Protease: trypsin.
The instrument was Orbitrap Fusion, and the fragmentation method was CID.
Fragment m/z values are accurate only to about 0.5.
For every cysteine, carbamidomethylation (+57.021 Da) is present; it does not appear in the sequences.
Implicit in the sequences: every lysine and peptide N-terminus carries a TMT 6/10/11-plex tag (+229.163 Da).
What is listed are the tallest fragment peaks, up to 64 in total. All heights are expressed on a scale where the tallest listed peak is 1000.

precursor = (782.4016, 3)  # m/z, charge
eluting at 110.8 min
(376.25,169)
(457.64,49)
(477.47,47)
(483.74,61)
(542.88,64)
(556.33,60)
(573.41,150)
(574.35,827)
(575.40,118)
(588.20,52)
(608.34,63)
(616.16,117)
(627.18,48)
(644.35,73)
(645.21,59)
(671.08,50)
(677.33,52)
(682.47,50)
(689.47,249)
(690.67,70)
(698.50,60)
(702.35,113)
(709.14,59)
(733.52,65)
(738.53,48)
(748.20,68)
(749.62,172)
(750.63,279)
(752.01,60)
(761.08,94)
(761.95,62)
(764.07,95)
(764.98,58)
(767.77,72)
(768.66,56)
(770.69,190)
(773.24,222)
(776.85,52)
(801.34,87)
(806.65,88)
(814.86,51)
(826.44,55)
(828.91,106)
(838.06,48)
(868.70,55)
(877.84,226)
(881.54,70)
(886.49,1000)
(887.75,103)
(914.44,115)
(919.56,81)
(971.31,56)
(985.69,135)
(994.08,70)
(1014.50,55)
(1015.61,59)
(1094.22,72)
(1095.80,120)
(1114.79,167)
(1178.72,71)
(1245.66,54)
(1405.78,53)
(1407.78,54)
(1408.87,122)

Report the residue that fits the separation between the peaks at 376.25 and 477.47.
The spacing of 101.22 matches threonine (T), whose residue mass is 101.05.

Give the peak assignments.
ion	m/z
y_1	376.25
y_2	477.47
y_3	574.35
y_4	689.47
y_5	826.44
y_8 2+	616.16
y_11 2+	773.24
y_15 2+	994.08
b_3	573.41
b_4	702.35
b_5	801.34
b_6	914.44
b_8	1114.79
b_9	1245.66
b_10	1405.78
b_12 2+	828.91
b_13 2+	886.49
y_11-H2O 2+	764.07
b_15 2+ or b_7	985.69
y_3 isotope	575.40

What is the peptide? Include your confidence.
ETLEVLAEMCNHDPTK
Conf.: firm

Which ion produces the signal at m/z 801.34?
The ion observed at m/z 801.34 is b_5. It represents the first 5 residues (ETLEV), charge 1+.

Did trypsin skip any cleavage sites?
None.